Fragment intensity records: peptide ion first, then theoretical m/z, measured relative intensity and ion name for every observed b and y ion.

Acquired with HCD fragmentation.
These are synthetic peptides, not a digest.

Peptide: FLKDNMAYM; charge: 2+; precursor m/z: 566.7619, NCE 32
{150.058, 999} "y1"
{261.160, 99} "b2"
{313.122, 877} "y2"
{375.186, 62} "b6++"
{410.705, 25} "b7++"
{504.282, 106} "b4"
{618.325, 219} "b5"
{749.365, 418} "b6"
{820.402, 658} "b7"
{872.364, 226} "y7"
{983.466, 107} "b8"
{985.448, 33} "y8"

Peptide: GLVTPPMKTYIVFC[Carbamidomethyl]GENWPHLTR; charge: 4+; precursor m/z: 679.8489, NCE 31
{171.113, 378} "b2"
{175.119, 131} "y1"
{270.181, 250} "b3"
{276.167, 196} "y2"
{312.185, 116} "y5++"
{371.229, 229} "b4"
{389.251, 166} "y3"
{462.246, 232} "y7++"
{472.887, 75} "y11+++"
{526.310, 176} "y4"
{623.362, 999} "y5"
{635.293, 249} "y10++"
{674.340, 81} "y16+++"
{708.828, 325} "y11++"
{750.371, 107} "y18+++"
{758.362, 155} "y12++"
{782.722, 200} "y19+++"
{804.420, 74} "b14++"
{809.442, 294} "y6"
{923.485, 137} "y7"
{925.518, 71} "b9"
{954.473, 56} "b17++"
{1052.527, 54} "y8"
{1109.549, 178} "y9"
{1125.053, 70} "y18++"
{1201.665, 78} "b11"
{1269.579, 100} "y10"
{1416.648, 94} "y11"

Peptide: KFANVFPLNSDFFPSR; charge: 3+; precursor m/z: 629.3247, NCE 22
{175.119, 12} "y1"
{180.106, 31} "y3++"
{253.640, 56} "y4++"
{262.151, 24} "y2"
{327.174, 84} "y5++"
{347.208, 11} "b3"
{354.197, 188} "b6++"
{359.204, 623} "y3"
{384.687, 19} "y6++"
{402.724, 402} "b7++"
{428.203, 97} "y7++"
{459.266, 69} "b8++"
{461.251, 22} "b4"
{485.225, 159} "y8++"
{506.272, 567} "y4"
{516.287, 175} "b9++"
{559.803, 224} "b10++"
{560.319, 614} "b5"
{590.293, 521} "y10++"
{617.317, 258} "b11++"
{653.341, 558} "y5"
{663.828, 232} "y11++"
{690.851, 134} "b12++"
{707.388, 999} "b6"
{764.385, 81} "b13++"
{768.367, 378} "y6"
{804.440, 10} "b7"
{855.400, 454} "y7"
{917.524, 390} "b8"
{969.442, 424} "y8"
{1031.567, 127} "b9"
{1082.526, 55} "y9"
{1118.599, 12} "b10"
{1179.579, 115} "y10"
{1233.626, 82} "b11"
{1380.695, 22} "b12"

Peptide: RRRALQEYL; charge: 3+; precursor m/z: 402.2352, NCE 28
{132.102, 402} "y1"
{270.677, 23} "b4++"
{295.165, 38} "y2"
{391.249, 158} "b6++"
{455.770, 999} "b7++"
{537.302, 353} "b8++"

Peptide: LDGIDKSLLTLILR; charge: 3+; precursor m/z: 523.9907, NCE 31
{175.119, 128} "y1"
{229.118, 421} "b2"
{286.140, 191} "b3"
{288.203, 177} "y2"
{308.213, 63} "y5++"
{401.287, 562} "y3"
{514.371, 475} "y4"
{586.374, 174} "y10++"
{615.419, 947} "y5"
{642.346, 56} "b6"
{642.916, 82} "y11++"
{671.427, 738} "y12++"
{728.503, 281} "y6"
{728.940, 999} "y13++"
{841.587, 139} "y7"
{842.462, 302} "b8"
{928.619, 267} "y8"
{955.546, 92} "b9"

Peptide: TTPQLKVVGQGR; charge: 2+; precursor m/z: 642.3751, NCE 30
{203.103, 34} "b2"
{232.140, 6} "y2"
{360.199, 4} "y3"
{417.220, 48} "y4"
{428.214, 13} "b4"
{428.772, 8} "y8++"
{492.801, 20} "y9++"
{516.289, 73} "y5"
{541.327, 999} "y10++"
{591.851, 46} "y11++"
{615.357, 106} "y6"
{743.452, 113} "y7"
{768.461, 13} "b7"
{856.536, 92} "y8"
{867.530, 8} "b8"
{924.551, 2} "b9"
{984.595, 24} "y9"
{1081.648, 108} "y10"

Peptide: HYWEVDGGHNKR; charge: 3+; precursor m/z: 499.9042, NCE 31
{175.119, 367} "y1"
{277.662, 268} "y4++"
{301.130, 809} "b2"
{303.214, 82} "y2"
{306.172, 94} "y5++"
{308.629, 12} "b4++"
{334.683, 999} "y6++"
{392.196, 192} "y7++"
{417.257, 313} "y3"
{441.731, 244} "y8++"
{487.209, 146} "b3"
{506.252, 196} "y9++"
{541.228, 19} "b9++"
{554.316, 131} "y4"
{598.249, 28} "b10++"
{599.292, 672} "y10++"
{616.251, 336} "b4"
{662.297, 43} "b11++"
{668.359, 414} "y6"
{680.823, 505} "y11++"
{715.320, 95} "b5"
{783.386, 440} "y7"
{830.347, 152} "b6"
{882.454, 267} "y8"
{944.390, 56} "b8"
{1011.497, 201} "y9"
{1197.576, 13} "y10"

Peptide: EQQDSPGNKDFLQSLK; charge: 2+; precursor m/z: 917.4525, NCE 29
{147.113, 262} "y1"
{258.108, 306} "b2"
{260.197, 209} "y2"
{347.229, 492} "y3"
{386.167, 91} "b3"
{475.287, 223} "y4"
{501.194, 62} "b4"
{546.806, 12} "y9++"
{575.317, 11} "y10++"
{588.226, 106} "b5"
{588.372, 167} "y5"
{623.843, 312} "y11++"
{667.359, 428} "y12++"
{680.312, 10} "b12++"
{685.279, 9} "b6"
{724.873, 97} "y13++"
{735.440, 289} "y6"
{787.858, 36} "b14++"
{788.902, 238} "y14++"
{850.467, 276} "y7"
{852.931, 91} "y15++"
{856.343, 25} "b8"
{978.562, 161} "y8"
{1092.605, 84} "y9"
{1099.465, 89} "b10"
{1149.626, 184} "y10"
{1246.679, 999} "y11"
{1333.711, 319} "y12"
{1359.618, 80} "b12"
{1448.738, 221} "y13"
{1487.676, 38} "b13"
{1574.708, 22} "b14"
{1576.797, 73} "y14"
{1687.792, 9} "b15"

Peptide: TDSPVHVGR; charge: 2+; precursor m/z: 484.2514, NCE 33
{175.119, 999} "y1"
{217.082, 500} "b2"
{232.140, 252} "y2"
{234.638, 235} "y4++"
{304.114, 218} "b3"
{331.209, 410} "y3"
{332.698, 798} "y6++"
{376.214, 779} "y7++"
{468.268, 708} "y4"
{567.336, 370} "y5"
{664.389, 924} "y6"
{751.421, 560} "y7"

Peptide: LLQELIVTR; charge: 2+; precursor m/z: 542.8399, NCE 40
{175.119, 999} "y1"
{227.175, 461} "b2"
{276.167, 122} "y2"
{355.234, 143} "b3"
{375.235, 262} "y3"
{488.319, 178} "y4"
{601.403, 270} "y5"
{730.446, 338} "y6"
{858.504, 424} "y7"
{971.588, 81} "y8"

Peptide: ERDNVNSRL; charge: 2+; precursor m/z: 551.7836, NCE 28
{132.102, 42} "y1"
{286.151, 73} "b2"
{375.235, 51} "y3"
{401.178, 176} "b3"
{486.236, 494} "b8++"
{487.262, 999} "y8++"
{489.278, 166} "y4"
{588.346, 66} "y5"
{614.289, 84} "b5"
{702.389, 245} "y6"
{728.332, 116} "b6"
{815.364, 60} "b7"
{817.416, 244} "y7"